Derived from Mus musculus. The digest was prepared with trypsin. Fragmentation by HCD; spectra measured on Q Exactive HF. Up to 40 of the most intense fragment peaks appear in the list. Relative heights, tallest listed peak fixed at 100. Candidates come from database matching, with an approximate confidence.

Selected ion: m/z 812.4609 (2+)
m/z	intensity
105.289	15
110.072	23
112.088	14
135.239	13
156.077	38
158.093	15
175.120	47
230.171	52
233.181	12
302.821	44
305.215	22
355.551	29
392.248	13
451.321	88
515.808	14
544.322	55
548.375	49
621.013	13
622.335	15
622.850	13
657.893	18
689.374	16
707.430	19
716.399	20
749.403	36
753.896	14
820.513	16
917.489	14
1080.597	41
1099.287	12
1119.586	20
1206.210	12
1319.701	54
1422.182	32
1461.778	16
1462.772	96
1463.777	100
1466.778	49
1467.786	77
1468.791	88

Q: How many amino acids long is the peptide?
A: Its length is 11 residues.

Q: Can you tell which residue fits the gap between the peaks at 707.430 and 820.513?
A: They sit 113.083 apart, and that matches leucine or isoleucine (L/I) (residue mass 113.084).

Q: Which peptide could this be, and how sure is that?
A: (tmtpro)-SLTTIMELQQR (prob. 0.99)

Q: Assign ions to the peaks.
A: 175.120 is y1, 544.322 is y4, 917.489 is y7, 1119.586 is y9, 392.248 is b1, 707.430 is b4, 820.513 is b5, 1080.597 is b7, 158.093 is y1-NH3, 112.088 is Imm-R-NH3, 305.215 is tag ion

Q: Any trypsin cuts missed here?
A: No missed sites.

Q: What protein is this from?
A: Uveal autoantigen with coiled-coil domains and ankyrin repeats (Uaca, Q8CGB3), residues 1291 to 1301.

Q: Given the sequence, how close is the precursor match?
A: Taking 812.4566 as the calculated m/z, the error equals +5.3 ppm.

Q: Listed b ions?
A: b1, b4, b5 and b7.